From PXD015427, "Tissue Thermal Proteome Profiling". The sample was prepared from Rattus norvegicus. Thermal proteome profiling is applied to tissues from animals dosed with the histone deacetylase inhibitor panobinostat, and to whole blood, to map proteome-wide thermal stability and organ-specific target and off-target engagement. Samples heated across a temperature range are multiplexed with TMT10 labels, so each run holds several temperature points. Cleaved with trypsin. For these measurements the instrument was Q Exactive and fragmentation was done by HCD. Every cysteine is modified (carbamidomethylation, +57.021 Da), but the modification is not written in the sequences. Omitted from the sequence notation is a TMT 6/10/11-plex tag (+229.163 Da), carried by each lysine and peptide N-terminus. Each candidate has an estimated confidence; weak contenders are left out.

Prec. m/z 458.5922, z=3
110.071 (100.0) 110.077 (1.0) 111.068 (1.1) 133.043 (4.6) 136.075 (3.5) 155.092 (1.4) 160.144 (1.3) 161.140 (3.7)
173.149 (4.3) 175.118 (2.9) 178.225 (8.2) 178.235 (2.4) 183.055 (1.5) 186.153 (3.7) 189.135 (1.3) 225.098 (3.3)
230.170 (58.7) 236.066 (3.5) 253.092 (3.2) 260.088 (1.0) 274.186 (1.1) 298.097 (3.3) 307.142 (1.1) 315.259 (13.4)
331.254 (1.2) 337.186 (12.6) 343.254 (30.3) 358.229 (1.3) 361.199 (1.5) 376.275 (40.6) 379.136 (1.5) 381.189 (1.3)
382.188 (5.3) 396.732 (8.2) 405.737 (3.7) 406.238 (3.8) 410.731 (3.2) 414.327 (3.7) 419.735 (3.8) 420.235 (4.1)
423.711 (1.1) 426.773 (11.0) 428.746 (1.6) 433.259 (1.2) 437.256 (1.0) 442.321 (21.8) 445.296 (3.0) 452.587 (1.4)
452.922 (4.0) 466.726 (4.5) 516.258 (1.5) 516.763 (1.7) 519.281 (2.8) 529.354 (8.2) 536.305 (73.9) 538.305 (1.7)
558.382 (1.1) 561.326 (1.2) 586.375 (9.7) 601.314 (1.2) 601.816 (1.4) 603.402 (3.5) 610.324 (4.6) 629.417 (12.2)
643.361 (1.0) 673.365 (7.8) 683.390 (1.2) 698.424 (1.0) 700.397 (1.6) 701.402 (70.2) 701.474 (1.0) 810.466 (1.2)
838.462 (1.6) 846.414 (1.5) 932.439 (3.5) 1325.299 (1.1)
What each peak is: 110.07: Imm-H, 133.04: Imm-C(cam), 225.10: int. DH-CO, 230.17: whole tag, 253.09: int. DH, 260.09: int. SGD, 298.10: int. HC, 315.26: a1+, 337.19: y3++, 343.25: b1+, 376.28: y1+, 410.73: b6-H2O++, 414.33: a2+, 419.74: b6++, 420.24: b6++ 13C, 442.32: b2+, 452.59: prec-H2O+++, 466.73: y6++, 516.26: y7++, 516.76: y7++ 13C, 519.28: y2-NH3+, 529.35: b3+, 536.31: y2+, 558.38: a4+, 586.38: b4+, 673.37: y3+, 683.39: b5-H2O+, 701.40: b5+, 810.47: a6+, 838.46: b6+, 932.44: y6+
Suggested sequence: LVSGDHCK (99%)
Calculated mass: 1372.7539 Da | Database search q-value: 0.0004